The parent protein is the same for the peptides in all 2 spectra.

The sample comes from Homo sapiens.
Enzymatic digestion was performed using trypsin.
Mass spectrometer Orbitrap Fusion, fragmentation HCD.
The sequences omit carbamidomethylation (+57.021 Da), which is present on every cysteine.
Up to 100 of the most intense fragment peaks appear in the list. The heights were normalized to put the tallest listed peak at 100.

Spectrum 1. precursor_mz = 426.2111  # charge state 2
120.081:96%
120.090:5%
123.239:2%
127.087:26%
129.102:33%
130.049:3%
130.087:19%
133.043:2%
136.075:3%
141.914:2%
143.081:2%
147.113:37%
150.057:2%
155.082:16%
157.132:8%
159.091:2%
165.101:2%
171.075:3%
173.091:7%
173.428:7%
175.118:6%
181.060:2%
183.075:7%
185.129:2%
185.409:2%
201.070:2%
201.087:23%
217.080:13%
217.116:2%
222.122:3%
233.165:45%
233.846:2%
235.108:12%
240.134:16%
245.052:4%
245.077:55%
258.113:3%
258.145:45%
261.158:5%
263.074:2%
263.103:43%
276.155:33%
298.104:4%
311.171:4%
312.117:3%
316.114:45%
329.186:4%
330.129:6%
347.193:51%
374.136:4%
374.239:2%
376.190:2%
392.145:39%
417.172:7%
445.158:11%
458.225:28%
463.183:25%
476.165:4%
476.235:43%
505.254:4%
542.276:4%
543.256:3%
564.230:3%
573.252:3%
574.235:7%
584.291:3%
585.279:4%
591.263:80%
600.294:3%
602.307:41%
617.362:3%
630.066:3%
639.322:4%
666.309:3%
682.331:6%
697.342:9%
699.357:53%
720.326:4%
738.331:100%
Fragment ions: 738.331 y6, 120.081 Imm-F, 591.263 y5, 245.077 int. DE, 347.193 y3, 258.145 y2-H2O, 233.165 a2, 316.114 int. DEA, 476.235 y4, 263.103 int. FD, 392.145 int. FDE, 147.113 y1, 276.155 y2, 129.102 y1-H2O, 458.225 y4-H2O, 463.183 int. FDEA, 201.087 int. EA, 130.087 y1-NH3, 217.080 int. DE-CO, 235.108 int. FD-CO, 445.158 int. DEAE, 173.091 int. EA-CO, 183.075 int. EA-H2O, 574.235 y5-NH3, 330.129 int. EAE, 261.158 b2, 374.136 int. FDE-H2O, 298.104 int. DEA-H2O, 329.186 y3-H2O, 720.326 y6-H2O, 312.117 int. EAE-H2O, 573.252 y5-H2O, 376.190 b3
Top hit: IFDEAEK - very strong, 99%

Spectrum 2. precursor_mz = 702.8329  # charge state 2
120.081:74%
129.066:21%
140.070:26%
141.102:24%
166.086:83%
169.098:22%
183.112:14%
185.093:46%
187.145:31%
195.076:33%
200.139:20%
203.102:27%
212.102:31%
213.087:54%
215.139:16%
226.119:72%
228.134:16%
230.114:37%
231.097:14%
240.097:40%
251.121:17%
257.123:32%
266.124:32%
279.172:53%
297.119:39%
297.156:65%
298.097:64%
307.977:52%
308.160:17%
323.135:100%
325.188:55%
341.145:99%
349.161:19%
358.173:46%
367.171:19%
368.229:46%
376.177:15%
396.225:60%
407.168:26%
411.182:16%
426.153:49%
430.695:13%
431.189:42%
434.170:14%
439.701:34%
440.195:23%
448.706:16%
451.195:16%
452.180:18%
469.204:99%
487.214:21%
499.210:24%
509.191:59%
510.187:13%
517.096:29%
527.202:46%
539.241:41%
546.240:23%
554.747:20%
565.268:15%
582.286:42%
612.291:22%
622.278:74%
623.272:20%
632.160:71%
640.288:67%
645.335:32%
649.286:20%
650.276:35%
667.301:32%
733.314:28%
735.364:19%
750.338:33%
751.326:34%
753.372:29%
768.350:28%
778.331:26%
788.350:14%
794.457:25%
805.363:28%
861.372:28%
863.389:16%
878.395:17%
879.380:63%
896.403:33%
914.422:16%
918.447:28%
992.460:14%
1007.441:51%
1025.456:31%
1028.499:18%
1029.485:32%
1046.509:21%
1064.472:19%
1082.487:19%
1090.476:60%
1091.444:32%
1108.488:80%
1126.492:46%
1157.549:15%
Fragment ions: 469.204 b4-H2O, 341.145 b3-H2O, 166.086 y1, 1108.488 b9-H2O, 120.081 Imm-F, 879.380 b7-H2O, 213.087 b2-H2O, 279.172 y2, 1007.441 b8-H2O, 426.153 int. CHQ, 527.202 int. CHQT, 358.173 int. TQQ, 1126.492 b9, 582.286 b5-H2O, 539.241 int. QLCH, 645.335 y5, 1029.485 y8-NH3, 1025.456 b8, 805.363 y6, 918.447 y7, 203.102 a2, 440.195 b7-H2O++, 487.214 b4, 1046.509 y8, 554.747 b9-H2O++, 349.161 int. HQT-H2O, 367.171 int. HQT, 1028.499 y8-H2O, 411.182 int. LCH, 1157.549 y9-NH3, 231.097 b2
Top hit: ETQQLCHQTLF - very strong, 99%

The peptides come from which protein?
Torsin-3A (TOR3A, Q9H497).

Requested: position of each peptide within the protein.
ETQQLCHQTLF (222-232), IFDEAEK (233-239).

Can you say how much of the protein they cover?
Coverage by residue: 18 of 397 (5%).